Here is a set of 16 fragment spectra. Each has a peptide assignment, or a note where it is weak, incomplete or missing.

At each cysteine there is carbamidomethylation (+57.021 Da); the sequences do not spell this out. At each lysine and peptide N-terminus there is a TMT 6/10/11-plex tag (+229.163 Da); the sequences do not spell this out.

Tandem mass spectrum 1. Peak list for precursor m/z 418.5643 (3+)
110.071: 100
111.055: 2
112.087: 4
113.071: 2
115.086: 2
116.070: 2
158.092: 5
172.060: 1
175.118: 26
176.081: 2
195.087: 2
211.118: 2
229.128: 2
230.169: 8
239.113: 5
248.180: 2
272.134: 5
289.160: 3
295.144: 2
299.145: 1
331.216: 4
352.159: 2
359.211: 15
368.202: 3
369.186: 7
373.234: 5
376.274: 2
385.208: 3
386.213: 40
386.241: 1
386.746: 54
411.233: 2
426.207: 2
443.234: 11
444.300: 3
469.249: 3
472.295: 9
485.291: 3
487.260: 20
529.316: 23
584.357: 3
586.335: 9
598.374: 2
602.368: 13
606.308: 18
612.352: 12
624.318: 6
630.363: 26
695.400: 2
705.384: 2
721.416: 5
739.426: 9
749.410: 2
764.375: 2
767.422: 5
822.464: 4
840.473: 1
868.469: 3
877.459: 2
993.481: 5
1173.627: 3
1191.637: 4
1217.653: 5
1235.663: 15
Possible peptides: unassigned

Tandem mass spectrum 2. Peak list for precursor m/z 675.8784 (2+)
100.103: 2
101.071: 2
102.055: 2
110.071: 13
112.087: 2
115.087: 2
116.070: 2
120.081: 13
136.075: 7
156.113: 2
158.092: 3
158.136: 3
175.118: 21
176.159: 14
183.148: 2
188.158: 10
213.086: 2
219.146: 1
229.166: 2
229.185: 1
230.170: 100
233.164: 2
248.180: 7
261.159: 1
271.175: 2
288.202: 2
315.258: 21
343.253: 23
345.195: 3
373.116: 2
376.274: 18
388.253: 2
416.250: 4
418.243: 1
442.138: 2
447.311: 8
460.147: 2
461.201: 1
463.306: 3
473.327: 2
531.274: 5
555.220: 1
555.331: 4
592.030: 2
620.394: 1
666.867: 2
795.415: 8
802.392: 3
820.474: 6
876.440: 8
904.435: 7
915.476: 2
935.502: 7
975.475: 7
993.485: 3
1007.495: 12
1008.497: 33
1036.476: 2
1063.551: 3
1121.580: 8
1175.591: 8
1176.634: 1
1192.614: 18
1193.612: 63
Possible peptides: no reliable match

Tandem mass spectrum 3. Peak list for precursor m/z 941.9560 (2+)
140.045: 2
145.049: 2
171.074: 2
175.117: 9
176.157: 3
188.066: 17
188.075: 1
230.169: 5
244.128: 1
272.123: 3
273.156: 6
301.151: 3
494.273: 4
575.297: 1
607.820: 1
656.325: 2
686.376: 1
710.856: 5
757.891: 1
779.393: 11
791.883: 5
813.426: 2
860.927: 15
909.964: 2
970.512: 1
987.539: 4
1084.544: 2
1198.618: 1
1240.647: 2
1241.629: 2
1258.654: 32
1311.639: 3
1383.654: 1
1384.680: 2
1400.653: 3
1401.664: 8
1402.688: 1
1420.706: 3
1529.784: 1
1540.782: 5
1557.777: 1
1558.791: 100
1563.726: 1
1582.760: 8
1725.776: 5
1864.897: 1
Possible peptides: no confident match

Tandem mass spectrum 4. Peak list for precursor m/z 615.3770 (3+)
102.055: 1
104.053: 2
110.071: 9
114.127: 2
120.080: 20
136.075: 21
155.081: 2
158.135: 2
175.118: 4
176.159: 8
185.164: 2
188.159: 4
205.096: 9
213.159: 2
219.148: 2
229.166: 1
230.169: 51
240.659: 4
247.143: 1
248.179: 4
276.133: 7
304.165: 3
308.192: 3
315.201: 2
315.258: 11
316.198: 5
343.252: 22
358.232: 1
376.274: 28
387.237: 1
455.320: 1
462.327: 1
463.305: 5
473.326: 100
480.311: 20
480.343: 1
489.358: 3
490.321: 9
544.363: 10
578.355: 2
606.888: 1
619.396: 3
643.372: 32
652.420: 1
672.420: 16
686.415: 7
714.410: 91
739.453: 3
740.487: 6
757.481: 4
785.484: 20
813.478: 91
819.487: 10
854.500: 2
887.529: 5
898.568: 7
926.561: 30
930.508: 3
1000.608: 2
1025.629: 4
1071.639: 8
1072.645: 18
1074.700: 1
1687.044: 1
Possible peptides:
1. IHYAVLVFGAAPK [almost certain, 99%]
Error: -1.8 ppm | Protein match: VWFA domain-containing protein (NEMVEDRAFT_v1g207953, A7S7E3) | Order not fixed by the main ion series: G9-A10
Fragment matches: 376.27 [y1+], 473.33 [y2+], 544.36 [y3+], 672.42 [y5+], 819.49 [y6+], 343.25 [b1+], 480.31 [b2+], 240.66 [b2++], 643.37 [b3+], 714.41 [b4+], 813.48 [b5+], 926.56 [b6+], 1025.63 [b7+], 315.26 [a1+], 686.42 [a4+], 785.48 [a5+], 898.57 [a6+], 185.16 [internal-VL-CO], 205.10 [internal-FG], 213.16 [internal-VL], 219.15 [internal-VF-CO], 247.14 [internal-VF], 276.13 [internal-FGA], 304.17 [internal-VFG], 110.07 [immonium H], 120.08 [immonium F], 136.08 [immonium Y], 230.17 [intact tag]

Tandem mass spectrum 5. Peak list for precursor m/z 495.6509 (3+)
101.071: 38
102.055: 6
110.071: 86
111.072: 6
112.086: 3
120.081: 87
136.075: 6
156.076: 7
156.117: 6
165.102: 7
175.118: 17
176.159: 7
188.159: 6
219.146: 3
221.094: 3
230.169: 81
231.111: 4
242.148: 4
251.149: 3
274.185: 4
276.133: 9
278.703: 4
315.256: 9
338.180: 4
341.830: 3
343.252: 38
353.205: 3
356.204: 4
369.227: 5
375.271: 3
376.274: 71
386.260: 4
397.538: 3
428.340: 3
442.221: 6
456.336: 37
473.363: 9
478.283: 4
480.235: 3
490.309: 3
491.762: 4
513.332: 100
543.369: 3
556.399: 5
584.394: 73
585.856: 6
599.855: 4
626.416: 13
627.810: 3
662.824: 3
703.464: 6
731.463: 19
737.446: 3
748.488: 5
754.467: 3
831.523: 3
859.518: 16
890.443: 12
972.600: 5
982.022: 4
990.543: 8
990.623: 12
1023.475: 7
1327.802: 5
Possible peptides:
1. ILQFQLHK [highly likely, 95%]
Error: +1.9 ppm | Protein match: Angiotensin-converting enzyme (NEMVEDRAFT_v1g190941, A7SKY7) | Order not fixed by the main ion series: none
Fragment matches: 376.27 [y1+], 513.33 [y2+], 626.42 [y3+], 754.47 [y4+], 343.25 [b1+], 456.34 [b2+], 584.39 [b3+], 731.46 [b4+], 859.52 [b5+], 972.60 [b6+], 737.45 [y4-NH3+], 369.23 [y4-NH3++], 315.26 [a1+], 428.34 [a2+], 556.40 [a3+], 703.46 [a4+], 831.52 [a5+], 242.15 [internal-LQ], 251.15 [internal-LH], 276.13 [internal-QF], 101.07 [immonium Q], 110.07 [immonium H], 120.08 [immonium F], 230.17 [intact tag]

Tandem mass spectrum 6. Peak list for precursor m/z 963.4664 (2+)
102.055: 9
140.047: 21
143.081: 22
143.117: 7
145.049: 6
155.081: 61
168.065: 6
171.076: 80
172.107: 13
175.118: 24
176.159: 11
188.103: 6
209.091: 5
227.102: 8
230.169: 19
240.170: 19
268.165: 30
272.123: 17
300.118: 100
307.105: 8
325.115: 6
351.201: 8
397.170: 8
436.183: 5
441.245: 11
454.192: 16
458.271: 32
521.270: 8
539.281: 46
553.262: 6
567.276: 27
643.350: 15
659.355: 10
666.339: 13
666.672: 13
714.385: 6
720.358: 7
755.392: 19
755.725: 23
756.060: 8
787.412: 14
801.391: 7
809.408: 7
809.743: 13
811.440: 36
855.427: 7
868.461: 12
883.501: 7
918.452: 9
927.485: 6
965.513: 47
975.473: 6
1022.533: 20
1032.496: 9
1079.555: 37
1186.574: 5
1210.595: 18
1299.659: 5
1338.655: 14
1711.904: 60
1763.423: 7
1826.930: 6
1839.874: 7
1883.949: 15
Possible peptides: no confident match

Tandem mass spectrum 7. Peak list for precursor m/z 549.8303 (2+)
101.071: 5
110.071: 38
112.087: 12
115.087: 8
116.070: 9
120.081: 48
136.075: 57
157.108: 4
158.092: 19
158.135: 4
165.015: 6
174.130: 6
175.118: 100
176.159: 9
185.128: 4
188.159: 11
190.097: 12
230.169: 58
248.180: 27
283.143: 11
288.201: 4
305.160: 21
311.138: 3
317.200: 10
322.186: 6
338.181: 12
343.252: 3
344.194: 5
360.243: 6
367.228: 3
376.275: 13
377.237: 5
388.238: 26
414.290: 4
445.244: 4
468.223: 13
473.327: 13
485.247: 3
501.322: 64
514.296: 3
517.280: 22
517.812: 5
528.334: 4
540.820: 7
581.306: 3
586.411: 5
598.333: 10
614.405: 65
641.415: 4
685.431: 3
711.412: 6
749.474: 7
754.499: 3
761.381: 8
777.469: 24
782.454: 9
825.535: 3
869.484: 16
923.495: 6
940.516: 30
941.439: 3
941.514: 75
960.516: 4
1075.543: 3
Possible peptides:
1. SAIIYFR [highly likely, 95%]
Error: +2.2 ppm | Protein match: RRM domain-containing protein (NEMVEDRAFT_v1g105887, A7S5Y9) | Order not fixed by the main ion series: none
Fragment matches: 175.12 [y1+], 322.19 [y2+], 485.25 [y3+], 598.33 [y4+], 711.41 [y5+], 782.45 [y6+], 317.20 [b1+], 388.24 [b2+], 501.32 [b3+], 614.41 [b4+], 777.47 [b5+], 157.11 [y1-H2O+], 158.09 [y1-NH3+], 305.16 [y2-NH3+], 468.22 [y3-NH3+], 581.31 [y4-NH3+], 360.24 [a2+], 473.33 [a3+], 586.41 [a4+], 749.47 [a5+], 540.82 [precursor-H2O++], 185.13 [internal-AI], 283.14 [internal-YF-CO], 311.14 [internal-YF], 112.09 [immonium R-NH3], 120.08 [immonium F], 136.08 [immonium Y], 230.17 [intact tag]

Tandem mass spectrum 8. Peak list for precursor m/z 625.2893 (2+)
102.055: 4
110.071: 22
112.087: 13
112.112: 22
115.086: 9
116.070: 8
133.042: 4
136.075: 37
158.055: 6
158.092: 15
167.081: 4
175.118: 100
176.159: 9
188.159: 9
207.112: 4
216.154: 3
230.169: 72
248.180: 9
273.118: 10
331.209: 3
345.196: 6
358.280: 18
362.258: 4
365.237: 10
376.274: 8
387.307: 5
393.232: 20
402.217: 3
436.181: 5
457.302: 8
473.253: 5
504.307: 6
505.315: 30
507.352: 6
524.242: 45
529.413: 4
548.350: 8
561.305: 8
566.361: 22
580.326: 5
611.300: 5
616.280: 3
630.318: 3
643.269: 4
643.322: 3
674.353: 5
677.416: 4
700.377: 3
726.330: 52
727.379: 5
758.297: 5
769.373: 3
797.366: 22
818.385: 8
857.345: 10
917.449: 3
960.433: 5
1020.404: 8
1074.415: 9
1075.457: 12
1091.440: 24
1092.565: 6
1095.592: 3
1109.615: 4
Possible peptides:
1. YMSDAYDR [more likely than not, 80%]
Fragment matches: 175.12 [y1+], 524.24 [y4+], 857.35 [y7+], 393.23 [b1+], 611.30 [b3+], 726.33 [b4+], 797.37 [b5+], 960.43 [b6+], 1075.46 [b7+], 158.09 [y1-NH3+], 273.12 [y2-NH3+], 436.18 [y3-NH3+], 365.24 [a1+], 769.37 [a5+], 616.28 [precursor-H2O++], 112.09 [immonium R-NH3], 136.08 [immonium Y], 230.17 [intact tag]

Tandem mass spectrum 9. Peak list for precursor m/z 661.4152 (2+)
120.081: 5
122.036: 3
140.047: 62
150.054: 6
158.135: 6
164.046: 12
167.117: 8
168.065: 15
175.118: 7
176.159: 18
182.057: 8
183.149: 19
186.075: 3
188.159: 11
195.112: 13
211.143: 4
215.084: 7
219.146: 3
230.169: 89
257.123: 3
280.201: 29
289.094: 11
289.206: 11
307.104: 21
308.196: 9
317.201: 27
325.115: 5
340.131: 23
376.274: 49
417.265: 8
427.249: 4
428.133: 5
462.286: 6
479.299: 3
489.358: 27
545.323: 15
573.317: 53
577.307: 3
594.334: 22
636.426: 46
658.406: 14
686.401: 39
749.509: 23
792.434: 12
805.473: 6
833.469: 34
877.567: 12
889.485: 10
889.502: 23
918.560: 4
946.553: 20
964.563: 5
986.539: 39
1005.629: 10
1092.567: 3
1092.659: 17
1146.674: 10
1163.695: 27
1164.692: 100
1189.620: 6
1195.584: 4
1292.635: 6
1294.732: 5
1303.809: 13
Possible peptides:
1. SQQIFLK [highly likely, 95%]
Error: -1.0 ppm | Protein match: SH3 domain-containing protein (NEMVEDRAFT_v1g195585, A7T2F6) | Order not fixed by the main ion series: none
Fragment matches: 376.27 [y1+], 489.36 [y2+], 636.43 [y3+], 749.51 [y4+], 877.57 [y5+], 1005.63 [y6+], 317.20 [b1+], 573.32 [b3+], 686.40 [b4+], 833.47 [b5+], 946.55 [b6+], 427.25 [b2-H2O+], 289.21 [a1+], 417.27 [a2+], 545.32 [a3+], 658.41 [a4+], 805.47 [a5+], 918.56 [a6+], 120.08 [immonium F], 230.17 [intact tag]

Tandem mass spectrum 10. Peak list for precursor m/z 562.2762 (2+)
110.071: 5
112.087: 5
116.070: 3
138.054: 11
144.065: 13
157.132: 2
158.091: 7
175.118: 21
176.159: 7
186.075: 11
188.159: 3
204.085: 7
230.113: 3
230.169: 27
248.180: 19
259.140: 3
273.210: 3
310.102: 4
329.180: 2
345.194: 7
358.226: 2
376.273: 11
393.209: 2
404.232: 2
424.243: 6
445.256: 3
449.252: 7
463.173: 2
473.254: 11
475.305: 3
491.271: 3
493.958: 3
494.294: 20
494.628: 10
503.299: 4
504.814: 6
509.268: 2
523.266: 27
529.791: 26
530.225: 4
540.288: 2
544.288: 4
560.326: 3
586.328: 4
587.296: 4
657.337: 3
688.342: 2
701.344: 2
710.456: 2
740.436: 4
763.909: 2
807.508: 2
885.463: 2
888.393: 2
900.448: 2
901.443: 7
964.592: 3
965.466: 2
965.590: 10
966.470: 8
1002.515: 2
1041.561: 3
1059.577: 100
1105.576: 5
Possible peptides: no peptide assigned

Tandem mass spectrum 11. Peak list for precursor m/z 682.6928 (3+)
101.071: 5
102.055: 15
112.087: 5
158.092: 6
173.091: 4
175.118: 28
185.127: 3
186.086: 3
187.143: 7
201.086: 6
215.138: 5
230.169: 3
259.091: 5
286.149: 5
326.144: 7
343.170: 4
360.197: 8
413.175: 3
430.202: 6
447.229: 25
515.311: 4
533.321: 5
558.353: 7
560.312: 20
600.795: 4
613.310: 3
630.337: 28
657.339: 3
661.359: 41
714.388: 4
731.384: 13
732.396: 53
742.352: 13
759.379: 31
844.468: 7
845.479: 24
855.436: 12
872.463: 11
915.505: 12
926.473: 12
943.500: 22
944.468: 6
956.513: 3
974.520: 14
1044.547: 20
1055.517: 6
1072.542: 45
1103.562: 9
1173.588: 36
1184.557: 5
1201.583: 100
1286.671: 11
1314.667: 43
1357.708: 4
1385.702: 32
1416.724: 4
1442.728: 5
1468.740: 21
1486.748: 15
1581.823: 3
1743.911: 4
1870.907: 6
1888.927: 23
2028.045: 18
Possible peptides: unassigned

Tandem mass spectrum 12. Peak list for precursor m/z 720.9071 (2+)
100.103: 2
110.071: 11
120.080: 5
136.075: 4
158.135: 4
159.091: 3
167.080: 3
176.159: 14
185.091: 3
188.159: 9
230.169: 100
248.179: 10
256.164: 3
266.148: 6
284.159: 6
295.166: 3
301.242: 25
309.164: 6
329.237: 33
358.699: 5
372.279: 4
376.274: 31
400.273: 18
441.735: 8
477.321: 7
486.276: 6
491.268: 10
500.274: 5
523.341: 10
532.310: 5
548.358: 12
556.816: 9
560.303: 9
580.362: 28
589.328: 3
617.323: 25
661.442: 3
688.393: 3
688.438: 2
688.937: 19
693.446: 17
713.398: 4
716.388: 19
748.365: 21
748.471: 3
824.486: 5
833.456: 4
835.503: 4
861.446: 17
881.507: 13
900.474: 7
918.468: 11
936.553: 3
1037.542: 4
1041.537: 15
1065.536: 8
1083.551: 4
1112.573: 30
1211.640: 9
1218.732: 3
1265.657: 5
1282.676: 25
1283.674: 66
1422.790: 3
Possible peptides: not identified

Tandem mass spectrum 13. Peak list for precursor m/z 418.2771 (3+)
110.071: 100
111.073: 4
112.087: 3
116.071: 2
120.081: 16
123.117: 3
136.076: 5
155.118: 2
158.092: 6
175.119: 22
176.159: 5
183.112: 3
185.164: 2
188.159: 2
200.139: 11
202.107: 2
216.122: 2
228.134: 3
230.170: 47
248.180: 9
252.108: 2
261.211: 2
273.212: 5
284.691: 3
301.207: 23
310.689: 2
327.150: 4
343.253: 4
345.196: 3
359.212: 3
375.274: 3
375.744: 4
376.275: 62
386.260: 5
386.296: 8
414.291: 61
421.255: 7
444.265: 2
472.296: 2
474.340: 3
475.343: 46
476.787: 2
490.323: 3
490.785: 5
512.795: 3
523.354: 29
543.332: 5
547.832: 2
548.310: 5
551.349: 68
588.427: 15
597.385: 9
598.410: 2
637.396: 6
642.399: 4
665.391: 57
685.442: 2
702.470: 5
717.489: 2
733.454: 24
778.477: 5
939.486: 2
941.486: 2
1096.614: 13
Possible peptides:
1. ALHNLVK [highly likely, 95%]
Error: +2.1 ppm | Protein match: Golgi apparatus protein 1 (NEMVEDRAFT_v1g81294, A7RHA9) | Order not fixed by the main ion series: none
Fragment matches: 376.28 [y1+], 475.34 [y2+], 588.43 [y3+], 702.47 [y4+], 301.21 [b1+], 414.29 [b2+], 551.35 [b3+], 665.39 [b4+], 778.48 [b5+], 685.44 [y4-NH3+], 273.21 [a1+], 386.30 [a2+], 523.35 [a3+], 637.40 [a4+], 200.14 [internal-NL-CO], 228.13 [internal-NL], 252.11 [internal-HN], 110.07 [immonium H], 230.17 [intact tag], 111.07 [immonium H M+1]

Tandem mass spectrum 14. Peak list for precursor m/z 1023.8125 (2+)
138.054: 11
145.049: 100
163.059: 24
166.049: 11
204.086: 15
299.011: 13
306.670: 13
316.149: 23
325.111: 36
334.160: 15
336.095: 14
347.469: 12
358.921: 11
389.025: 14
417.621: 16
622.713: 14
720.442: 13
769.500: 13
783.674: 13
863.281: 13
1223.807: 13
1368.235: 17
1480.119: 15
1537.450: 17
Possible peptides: unidentified

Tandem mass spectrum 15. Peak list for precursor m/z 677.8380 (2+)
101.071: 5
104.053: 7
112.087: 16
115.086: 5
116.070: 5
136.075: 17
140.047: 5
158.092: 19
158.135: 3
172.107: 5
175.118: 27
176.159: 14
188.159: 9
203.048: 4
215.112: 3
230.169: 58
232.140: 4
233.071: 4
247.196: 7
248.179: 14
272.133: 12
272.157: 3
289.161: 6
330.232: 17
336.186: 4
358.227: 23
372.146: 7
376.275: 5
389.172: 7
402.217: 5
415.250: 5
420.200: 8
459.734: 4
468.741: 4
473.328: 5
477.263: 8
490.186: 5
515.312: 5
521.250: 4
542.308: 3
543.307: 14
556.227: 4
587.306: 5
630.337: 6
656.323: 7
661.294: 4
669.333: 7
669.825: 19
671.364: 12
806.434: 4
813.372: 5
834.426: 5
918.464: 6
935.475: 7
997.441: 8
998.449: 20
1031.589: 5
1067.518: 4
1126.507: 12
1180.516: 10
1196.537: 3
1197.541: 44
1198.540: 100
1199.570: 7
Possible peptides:
1. QGQQYTMGGR [almost certain, 99%]
Error: -3.5 ppm | Protein match: Ras GTPase-activating protein 1 (NEMVEDRAFT_v1g190378, A7SJB4) | Order not fixed by the main ion series: none
Fragment matches: 175.12 [y1+], 232.14 [y2+], 289.16 [y3+], 420.20 [y4+], 521.25 [y5+], 997.44 [y9+], 358.23 [b1+], 415.25 [b2+], 543.31 [b3+], 671.36 [b4+], 834.43 [b5+], 935.48 [b6+], 158.09 [y1-NH3+], 215.11 [y2-NH3+], 272.13 [y3-NH3+], 330.23 [a1+], 515.31 [a3+], 806.43 [a5+], 101.07 [immonium Q], 104.05 [immonium M], 112.09 [immonium R-NH3], 136.08 [immonium Y], 230.17 [intact tag]

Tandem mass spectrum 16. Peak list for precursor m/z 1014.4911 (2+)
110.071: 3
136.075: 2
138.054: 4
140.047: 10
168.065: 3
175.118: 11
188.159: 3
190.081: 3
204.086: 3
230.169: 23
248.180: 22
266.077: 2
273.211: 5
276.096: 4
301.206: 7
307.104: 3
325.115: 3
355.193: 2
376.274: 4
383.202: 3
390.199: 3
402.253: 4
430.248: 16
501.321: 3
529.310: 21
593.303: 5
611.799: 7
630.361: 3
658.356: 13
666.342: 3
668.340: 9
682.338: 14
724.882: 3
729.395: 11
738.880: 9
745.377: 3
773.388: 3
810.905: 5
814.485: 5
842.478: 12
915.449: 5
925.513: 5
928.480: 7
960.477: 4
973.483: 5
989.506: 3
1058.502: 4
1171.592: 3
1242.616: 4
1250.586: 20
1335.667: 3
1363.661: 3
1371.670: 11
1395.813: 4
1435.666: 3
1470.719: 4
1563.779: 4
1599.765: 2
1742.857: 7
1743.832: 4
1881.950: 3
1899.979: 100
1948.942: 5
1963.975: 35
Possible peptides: unknown

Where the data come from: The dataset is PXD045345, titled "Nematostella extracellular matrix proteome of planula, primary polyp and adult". Biological source: Nematostella vectensis. Enzymatic digestion was performed using trypsin. The data come from Q Exactive.